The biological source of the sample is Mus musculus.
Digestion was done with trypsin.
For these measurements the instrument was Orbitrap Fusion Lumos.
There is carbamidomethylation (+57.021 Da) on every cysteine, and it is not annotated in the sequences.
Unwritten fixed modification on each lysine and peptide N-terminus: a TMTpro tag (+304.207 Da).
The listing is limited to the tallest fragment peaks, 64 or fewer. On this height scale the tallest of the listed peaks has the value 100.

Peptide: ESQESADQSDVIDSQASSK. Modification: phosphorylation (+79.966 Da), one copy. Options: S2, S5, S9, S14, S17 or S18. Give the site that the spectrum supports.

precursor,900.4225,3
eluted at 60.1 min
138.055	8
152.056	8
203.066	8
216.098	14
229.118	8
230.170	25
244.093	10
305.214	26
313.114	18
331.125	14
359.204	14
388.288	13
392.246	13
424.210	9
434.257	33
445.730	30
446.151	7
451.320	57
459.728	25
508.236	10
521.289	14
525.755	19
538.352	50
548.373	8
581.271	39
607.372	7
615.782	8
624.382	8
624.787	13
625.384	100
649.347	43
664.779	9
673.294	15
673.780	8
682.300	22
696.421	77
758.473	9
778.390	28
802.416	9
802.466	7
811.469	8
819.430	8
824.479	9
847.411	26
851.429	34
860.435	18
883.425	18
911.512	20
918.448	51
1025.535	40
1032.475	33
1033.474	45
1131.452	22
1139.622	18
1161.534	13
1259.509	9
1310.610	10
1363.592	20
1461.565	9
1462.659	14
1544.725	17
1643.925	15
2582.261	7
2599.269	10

The modification is assigned to S5: ESQES[Phospho]ADQSDVIDSQASSK. The site that agrees with b2 at 521.289, b3 at 649.347 and b4 at 778.390 is S5 and not S2. A modification at S5 accounts for b7 at 1131.452 and b8 at 1259.509, whereas one at S9 does not. The observation of y6 at 911.512, b7 at 1131.452 and y8 at 1139.622 is consistent with S5 and inconsistent with S14.

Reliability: confident
Fragment assignments:
m/z 203.07: internal-SD
m/z 216.10: internal-SQ
m/z 229.12: internal-ID
m/z 244.09: internal-DQ
m/z 305.21: cleaved tag
m/z 313.11: internal-DQS-H2O
m/z 331.13: internal-DQS
m/z 434.26: b1
m/z 446.15: internal-DQSD
m/z 451.32: y1
m/z 521.29: b2
m/z 538.35: y2
m/z 607.37: y3-H2O
m/z 625.38: y3
m/z 649.35: b3
m/z 696.42: y4
m/z 778.39: b4
m/z 824.48: y5
m/z 847.41: b5-H3PO4
m/z 911.51: y6
m/z 918.45: b6-H3PO4
m/z 1033.47: b7-H3PO4
m/z 1131.45: b7
m/z 1139.62: y8
m/z 1161.53: b8-H3PO4
m/z 1259.51: b8
m/z 1363.59: b10-H3PO4
m/z 1461.57: b10
m/z 1462.66: b11-H3PO4